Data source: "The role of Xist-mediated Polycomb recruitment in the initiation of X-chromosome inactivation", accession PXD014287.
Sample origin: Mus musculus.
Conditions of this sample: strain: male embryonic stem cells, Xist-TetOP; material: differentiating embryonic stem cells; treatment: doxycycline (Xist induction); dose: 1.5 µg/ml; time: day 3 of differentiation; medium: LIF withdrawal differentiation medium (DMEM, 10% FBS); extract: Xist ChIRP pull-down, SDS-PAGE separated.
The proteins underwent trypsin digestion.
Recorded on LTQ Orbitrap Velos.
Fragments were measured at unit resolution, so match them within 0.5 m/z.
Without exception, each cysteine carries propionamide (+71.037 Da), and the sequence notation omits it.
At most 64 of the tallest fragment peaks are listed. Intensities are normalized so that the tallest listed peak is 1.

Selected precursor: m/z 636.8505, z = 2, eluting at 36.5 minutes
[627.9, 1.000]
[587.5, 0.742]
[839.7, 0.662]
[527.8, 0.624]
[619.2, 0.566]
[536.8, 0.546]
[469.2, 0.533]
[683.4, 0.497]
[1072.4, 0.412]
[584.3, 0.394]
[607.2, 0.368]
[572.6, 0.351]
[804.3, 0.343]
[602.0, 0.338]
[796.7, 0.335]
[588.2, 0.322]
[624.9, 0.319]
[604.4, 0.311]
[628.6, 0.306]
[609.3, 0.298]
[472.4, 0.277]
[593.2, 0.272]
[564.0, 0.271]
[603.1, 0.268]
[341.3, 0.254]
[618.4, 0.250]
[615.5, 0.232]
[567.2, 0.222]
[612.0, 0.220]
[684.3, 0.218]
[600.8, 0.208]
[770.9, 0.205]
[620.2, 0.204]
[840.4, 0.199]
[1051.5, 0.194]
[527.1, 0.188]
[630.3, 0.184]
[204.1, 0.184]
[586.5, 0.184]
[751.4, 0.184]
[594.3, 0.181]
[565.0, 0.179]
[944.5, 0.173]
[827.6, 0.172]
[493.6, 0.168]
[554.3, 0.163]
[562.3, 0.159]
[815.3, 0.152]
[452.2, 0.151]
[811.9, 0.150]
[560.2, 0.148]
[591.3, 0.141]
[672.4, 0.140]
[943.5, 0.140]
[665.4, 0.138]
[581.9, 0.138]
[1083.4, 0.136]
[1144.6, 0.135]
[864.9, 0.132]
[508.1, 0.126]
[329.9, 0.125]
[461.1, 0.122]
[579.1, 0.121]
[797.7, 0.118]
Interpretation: TVEFLVDKHGK [high]
PTMs: none
Mass error: -0.7 ppm
Explained intensity: 38%
Bond coverage: 9 of 10
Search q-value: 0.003
Termini: one end was not made by the enzyme
Residues whose order the peaks leave open: G10-K11
Labelled peaks:
[627.9, 1.000] "precursor-H2O 2+"
[587.5, 0.742] "unknown"
[839.7, 0.662] "unknown"
[527.8, 0.624] "unknown"
[619.2, 0.566] "unknown"
[536.8, 0.546] "y9 2+"
[469.2, 0.533] "y4"
[683.4, 0.497] "y6"
[1072.4, 0.412] "y9"
[584.3, 0.394] "y5"
[607.2, 0.368] "unknown"
[572.6, 0.351] "unknown"
[804.3, 0.343] "b7"
[602.0, 0.338] "unknown"
[796.7, 0.335] "y7"
[588.2, 0.322] "unknown"
[624.9, 0.319] "unknown"
[604.4, 0.311] "unknown"
[628.6, 0.306] "precursor-NH3 2+"
[609.3, 0.298] "unknown"
[472.4, 0.277] "y8 2+"
[593.2, 0.272] "unknown"
[564.0, 0.271] "unknown"
[603.1, 0.268] "unknown"
[341.3, 0.254] "y3"
[618.4, 0.250] "unknown"
[615.5, 0.232] "unknown"
[567.2, 0.222] "y5-NH3"
[612.0, 0.220] "unknown"
[684.3, 0.218] "y6 iso1"
[600.8, 0.208] "unknown"
[770.9, 0.205] "unknown"
[620.2, 0.204] "unknown"
[840.4, 0.199] "unknown"
[1051.5, 0.194] "b9-H2O"
[527.1, 0.188] "unknown"
[630.3, 0.184] "unknown"
[204.1, 0.184] "y2"
[586.5, 0.184] "y10 2+"
[751.4, 0.184] "unknown"
[594.3, 0.181] "unknown"
[565.0, 0.179] "unknown"
[944.5, 0.173] "unknown"
[827.6, 0.172] "unknown"
[493.6, 0.168] "unknown"
[554.3, 0.163] "unknown"
[562.3, 0.159] "unknown"
[815.3, 0.152] "unknown"
[452.2, 0.151] "y4-NH3"
[811.9, 0.150] "unknown"
[560.2, 0.148] "unknown"
[591.3, 0.141] "unknown"
[672.4, 0.140] "unknown"
[943.5, 0.140] "y8"
[665.4, 0.138] "y6-H2O"
[581.9, 0.138] "unknown"
[1083.4, 0.136] "unknown"
[1144.6, 0.135] "unknown"
[864.9, 0.132] "unknown"
[508.1, 0.126] "unknown"
[329.9, 0.125] "b3"
[461.1, 0.122] "unknown"
[579.1, 0.121] "unknown"
[797.7, 0.118] "y7 iso1"